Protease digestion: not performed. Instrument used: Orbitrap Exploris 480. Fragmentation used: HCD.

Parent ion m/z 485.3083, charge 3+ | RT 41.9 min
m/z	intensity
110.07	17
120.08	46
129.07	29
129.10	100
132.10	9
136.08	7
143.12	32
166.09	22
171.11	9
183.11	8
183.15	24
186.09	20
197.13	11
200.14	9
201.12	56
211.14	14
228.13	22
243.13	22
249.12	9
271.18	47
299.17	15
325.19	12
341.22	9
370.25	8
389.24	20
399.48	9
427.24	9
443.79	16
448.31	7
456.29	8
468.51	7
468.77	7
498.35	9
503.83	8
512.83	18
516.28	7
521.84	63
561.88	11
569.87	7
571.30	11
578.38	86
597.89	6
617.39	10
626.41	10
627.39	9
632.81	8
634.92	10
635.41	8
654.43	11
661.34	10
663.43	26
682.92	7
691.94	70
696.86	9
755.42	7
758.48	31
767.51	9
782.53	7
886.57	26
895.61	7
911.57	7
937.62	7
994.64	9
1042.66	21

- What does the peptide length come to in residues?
  Residue count: 15.

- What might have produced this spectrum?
  #1 AGGIIGVKGAKIKEL	0.99

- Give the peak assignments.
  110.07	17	?
120.08	46	?
129.07	29	b2
129.10	100	?
132.10	9	y1
136.08	7	?
143.12	32	int GI-CO
166.09	22	?
171.11	9	int GI
183.11	8	?
183.15	24	?
186.09	20	b3
197.13	11	?
200.14	9	int AK
201.12	56	?
211.14	14	?
228.13	22	int GGI
243.13	22	y2-H2O
249.12	9	?
271.18	47	a4
299.17	15	b4
325.19	12	?
341.22	9	int GGII
370.25	8	int GAKI
389.24	20	y3
399.48	9	?
427.24	9	?
443.79	16	y8²⁺
448.31	7	?
456.29	8	?
468.51	7	?
468.77	7	?
498.35	9	?
503.83	8	?
512.83	18	y10-H2O²⁺
516.28	7	?
521.84	63	y10²⁺
561.88	11	?
569.87	7	?
571.30	11	?
578.38	86	y11²⁺
597.89	6	?
617.39	10	?
626.41	10	y12-NH3²⁺
627.39	9	?
632.81	8	?
634.92	10	y12²⁺
635.41	8	?
654.43	11	y13-H2O²⁺
661.34	10	?
663.43	26	y13²⁺
682.92	7	?
691.94	70	y14²⁺
696.86	9	?
755.42	7	?
758.48	31	y7
767.51	9	?
782.53	7	?
886.57	26	y8
895.61	7	?
911.57	7	?
937.62	7	?
994.64	9	?
1042.66	21	y10

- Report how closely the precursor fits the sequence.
  Error +0.2 ppm vs. calculated m/z 485.3082.

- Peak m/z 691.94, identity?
  The peak at m/z 691.94 is y14²⁺: the last 14 residues (GGIIGVKGAKIKEL), charge 2+.

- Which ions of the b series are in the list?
  b2, b3 and b4.